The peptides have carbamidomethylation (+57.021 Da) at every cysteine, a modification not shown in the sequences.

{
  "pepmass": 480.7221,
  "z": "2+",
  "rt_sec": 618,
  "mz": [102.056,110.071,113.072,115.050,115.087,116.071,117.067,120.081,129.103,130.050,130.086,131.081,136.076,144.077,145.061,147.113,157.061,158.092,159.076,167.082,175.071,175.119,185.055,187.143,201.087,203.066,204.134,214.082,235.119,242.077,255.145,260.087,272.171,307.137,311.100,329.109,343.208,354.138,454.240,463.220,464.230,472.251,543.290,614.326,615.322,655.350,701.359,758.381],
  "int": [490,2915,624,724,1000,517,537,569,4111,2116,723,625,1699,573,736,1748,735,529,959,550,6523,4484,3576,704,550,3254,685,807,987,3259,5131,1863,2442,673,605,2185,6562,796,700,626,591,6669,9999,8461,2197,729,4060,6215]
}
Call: DSGSAAEAPR [99%]
Mods: none
Molecular formula: C37H61N13O17
Calculated monoisotopic mass: 959.4308 Da
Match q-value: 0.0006
Protein's organism: Homo sapiens
Neutral mass: 959.430 Da
Stretches of unproven order: D1-S2
Fragment annotation: imm E 102.056, internal SG-CO 117.067, internal SA-CO 131.081, internal SG 145.061, y1-NH3 158.092, internal SA 159.076, a2 175.071, y1 175.119, b2-H2O 185.055, internal AE 201.087, b2 203.066, b3-H2O 242.077, y2-NH3 255.145, b3 260.087, y2 272.171, b4-H2O 329.109, y3 343.208, y4-H2O 454.240, y4 472.251, y5 543.290, y6 614.326, y7 701.359, y8 758.381

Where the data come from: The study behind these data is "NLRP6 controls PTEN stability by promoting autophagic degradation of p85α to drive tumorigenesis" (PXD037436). Derived from Homo sapiens. Conditions of this sample: treatment: Flag-p85α plasmid transfection; extract: anti-Flag immunoprecipitation, SDS-PAGE in-gel digest. Proteins were subjected to digestion with trypsin. Tandem mass spectra were obtained on Q Exactive by means of HCD fragmentation.